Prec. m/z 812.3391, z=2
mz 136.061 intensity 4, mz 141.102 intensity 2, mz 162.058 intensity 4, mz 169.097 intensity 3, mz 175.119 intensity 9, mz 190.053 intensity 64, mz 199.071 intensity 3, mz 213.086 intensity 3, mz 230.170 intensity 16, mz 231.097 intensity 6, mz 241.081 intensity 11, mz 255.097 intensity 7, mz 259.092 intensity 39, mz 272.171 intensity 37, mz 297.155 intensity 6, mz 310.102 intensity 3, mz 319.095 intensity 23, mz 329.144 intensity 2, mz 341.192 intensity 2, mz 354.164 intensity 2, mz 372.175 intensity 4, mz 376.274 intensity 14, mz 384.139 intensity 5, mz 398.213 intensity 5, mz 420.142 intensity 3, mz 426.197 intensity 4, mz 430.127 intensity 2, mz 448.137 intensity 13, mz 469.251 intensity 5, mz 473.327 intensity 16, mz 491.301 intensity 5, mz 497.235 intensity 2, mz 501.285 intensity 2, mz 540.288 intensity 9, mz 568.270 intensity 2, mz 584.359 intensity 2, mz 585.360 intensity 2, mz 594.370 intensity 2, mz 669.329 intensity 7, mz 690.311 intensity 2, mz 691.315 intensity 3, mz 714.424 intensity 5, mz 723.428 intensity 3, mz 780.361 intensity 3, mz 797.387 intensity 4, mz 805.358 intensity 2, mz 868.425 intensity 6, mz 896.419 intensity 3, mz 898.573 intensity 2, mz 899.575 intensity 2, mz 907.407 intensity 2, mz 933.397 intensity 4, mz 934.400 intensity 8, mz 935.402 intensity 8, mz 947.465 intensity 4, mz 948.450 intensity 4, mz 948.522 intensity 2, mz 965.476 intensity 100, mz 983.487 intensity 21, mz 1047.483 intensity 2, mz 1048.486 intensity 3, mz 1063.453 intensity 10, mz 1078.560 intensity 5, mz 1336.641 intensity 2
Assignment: [Acetyl]-M[Oxidation]EEIPAQEAAGS[Phospho]PR
Reliability: 99%
Mods: acetylation on the N-terminus, oxidation on M1 and phosphorylation on S12; Elemental formula: C63H103N18O28PS; Monoisotopic mass: 1622.6648 Da; Precursor error: -0.7 ppm; Intensity explained: 73%; Protein's organism: Homo sapiens; Observed mass: 1622.664 Da; Residues whose order the peaks leave open: P5-S12
What each peak is: 965.476 -> y10-H3PO4, 190.053 -> b1, 259.092 -> int. EE, 272.171 -> y2, 319.095 -> b2, 448.137 -> b3, 241.081 -> int. EE-H2O, 1063.453 -> y10, 540.288 -> y6-H3PO4, 175.119 -> y1, 669.329 -> y7-H3PO4, 255.097 -> b2-CH4SO, 297.155 -> int. PAQ, 868.425 -> y9-H3PO4, 231.097 -> int. EE-CO, 384.139 -> b3-CH4SO, 398.213 -> y4-H3PO4, 1078.560 -> y11-H3PO4, 469.251 -> y5-H3PO4, 162.058 -> a1, 372.175 -> int. EEI, 797.387 -> y8-H3PO4, 426.197 -> int. PAQE, 420.142 -> a3, 169.097 -> int. PA, 141.102 -> int. PA-CO, 497.235 -> int. PAQEA, 1336.641 -> y13-H3PO4, 568.270 -> int. PAQEAA, 354.164 -> int. EEI-H2O, 430.127 -> b3-H2O, 329.144 -> int. AQE, 341.192 -> y3-H3PO4

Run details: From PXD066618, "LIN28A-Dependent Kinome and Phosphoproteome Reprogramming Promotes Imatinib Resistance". The sample was prepared from Homo sapiens. Sample conditions: material: cells; medium: IMDM with GlutaMAX and 10% fetal bovine serum; extract: pSer/pThr phosphopeptides (Ti4+-IMAC). Digestion: trypsin. Fragmentation by HCD; spectra measured on Q Exactive Plus.